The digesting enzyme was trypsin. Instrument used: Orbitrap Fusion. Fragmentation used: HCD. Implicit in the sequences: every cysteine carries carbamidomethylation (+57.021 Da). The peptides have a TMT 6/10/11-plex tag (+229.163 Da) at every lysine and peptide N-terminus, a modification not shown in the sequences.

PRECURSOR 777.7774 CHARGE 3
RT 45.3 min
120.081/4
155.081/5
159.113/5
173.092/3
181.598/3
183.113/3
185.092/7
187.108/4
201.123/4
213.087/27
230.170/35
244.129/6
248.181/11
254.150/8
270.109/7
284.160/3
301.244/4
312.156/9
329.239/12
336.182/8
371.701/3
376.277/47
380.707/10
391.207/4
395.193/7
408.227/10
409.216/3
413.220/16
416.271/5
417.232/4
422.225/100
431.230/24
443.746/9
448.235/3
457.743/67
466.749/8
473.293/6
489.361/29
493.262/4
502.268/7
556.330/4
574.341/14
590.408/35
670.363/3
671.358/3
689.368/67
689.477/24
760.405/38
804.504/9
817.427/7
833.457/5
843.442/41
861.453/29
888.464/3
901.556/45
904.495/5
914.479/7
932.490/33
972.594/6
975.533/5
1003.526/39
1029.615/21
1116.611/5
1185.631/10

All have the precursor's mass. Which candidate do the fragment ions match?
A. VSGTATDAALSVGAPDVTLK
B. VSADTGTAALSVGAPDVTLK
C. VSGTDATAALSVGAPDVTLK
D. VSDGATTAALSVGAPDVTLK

C. Matched ions (b and y): 16 for A, 15 for B, 18 for C and 15 for D.

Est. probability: 0.99
Fragment ions: b5 = 689.368, y1 = 376.277, y6 = 901.556, b7-H2O = 843.442, b9 = 1003.526, b6 = 760.405, y3 = 590.408, intact tag = 230.170, b8 = 932.490, y2 = 489.361, b7 = 861.453, int PD = 213.087, y4 = 689.477, y8 = 1029.615, b4 = 574.341, b1 = 329.239, b11-H2O = 1185.631, int PDV = 312.156, y5 = 804.504, b8-H2O = 914.479, int PD-CO = 185.092, int ATA = 244.129, b3 = 473.293, y7 = 972.594, a7 = 833.457, b10 = 1116.611, int SV-CO = 159.113, a9 = 975.533, b2 = 416.271, a8 = 904.495, int AT-H2O = 155.081, b4-H2O = 556.330, a1 = 301.244, int SV = 187.108, int LS = 201.123, int AT = 173.092, b5-H2O = 671.358, int LS-H2O = 183.113